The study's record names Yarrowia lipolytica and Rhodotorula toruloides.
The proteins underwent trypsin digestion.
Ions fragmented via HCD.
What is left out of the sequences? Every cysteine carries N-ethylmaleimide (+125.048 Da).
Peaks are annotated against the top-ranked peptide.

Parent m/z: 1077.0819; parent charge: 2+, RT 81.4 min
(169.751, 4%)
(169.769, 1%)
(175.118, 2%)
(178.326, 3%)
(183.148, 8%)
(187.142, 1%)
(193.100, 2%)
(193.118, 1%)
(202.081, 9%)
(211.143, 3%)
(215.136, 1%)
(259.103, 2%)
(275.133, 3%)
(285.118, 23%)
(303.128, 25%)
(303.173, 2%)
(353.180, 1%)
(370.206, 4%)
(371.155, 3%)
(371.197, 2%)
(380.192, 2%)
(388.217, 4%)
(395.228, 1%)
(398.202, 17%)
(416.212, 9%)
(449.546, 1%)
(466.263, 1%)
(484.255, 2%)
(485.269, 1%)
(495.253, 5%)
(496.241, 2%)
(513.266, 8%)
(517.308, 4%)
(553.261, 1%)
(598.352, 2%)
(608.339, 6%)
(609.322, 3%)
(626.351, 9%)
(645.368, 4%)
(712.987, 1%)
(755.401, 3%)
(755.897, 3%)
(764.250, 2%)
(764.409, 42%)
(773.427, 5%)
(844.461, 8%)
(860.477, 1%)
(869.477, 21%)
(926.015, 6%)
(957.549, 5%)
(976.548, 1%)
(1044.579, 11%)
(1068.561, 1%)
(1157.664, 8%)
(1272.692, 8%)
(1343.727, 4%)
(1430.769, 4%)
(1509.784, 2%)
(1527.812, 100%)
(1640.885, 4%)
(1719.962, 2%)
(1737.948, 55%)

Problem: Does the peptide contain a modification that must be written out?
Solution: No.

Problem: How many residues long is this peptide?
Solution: It contains 20 residues.

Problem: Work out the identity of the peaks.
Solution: 175.12 y1 +R, 517.31 y4 +TLQ, 645.37 y5 +Q, 773.43 y6 +Q, 844.46 y7 +A, 957.55 y8 +L, 1044.58 y9 +S, 1157.66 y10 +L, 1272.69 y11 +D, 1343.73 y12 +A, 1430.77 y13 +S, 1527.81 y14 +P, 764.41 y14++, 1640.89 y15 +I, 1737.95 y16 +P, 869.48 y16++, 926.02 y17++ +L, 976.55 y18++ +T, 202.08 b2 +SN, 303.13 b3 +T, 416.21 b4 +L, 513.27 b5 +P, 626.35 b6 +I, 755.90 y14-NH3++, 860.48 y16-H2O++, 285.12 b3-H2O, 398.20 b4-H2O, 495.25 b5-H2O, 496.24 b5-NH3, 608.34 b6-H2O, 609.32 b6-NH3, 275.13 a3, 388.22 a4, 485.27 a5, 598.35 a6, 1068.56 prec-NH3++, 183.15 int. LP-CO, 211.14 int. LP, 371.16 int. PSAD, 395.23 int. PIPS, 466.26 int. PIPSA

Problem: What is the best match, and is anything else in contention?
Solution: SNTLPIPSADLSLAQQTLQR 99%

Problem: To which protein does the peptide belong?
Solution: BY PROTMAP: gi|342321288|gb|EGU13222.1| zinc metalloprotease [Rhodotorula glutinis ATCC 204091] (FGENESH: predicted gene_9.365, A0A0K3CJR0, Rhodotorula toruloides), residues 1920 to 1939; the same sequence is also encoded elsewhere (other genes: 1).

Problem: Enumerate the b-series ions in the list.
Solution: b2, b3, b4, b5 and b6.

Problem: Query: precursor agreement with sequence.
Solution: The error is +0.2 ppm relative to the theoretical m/z of 1077.0817.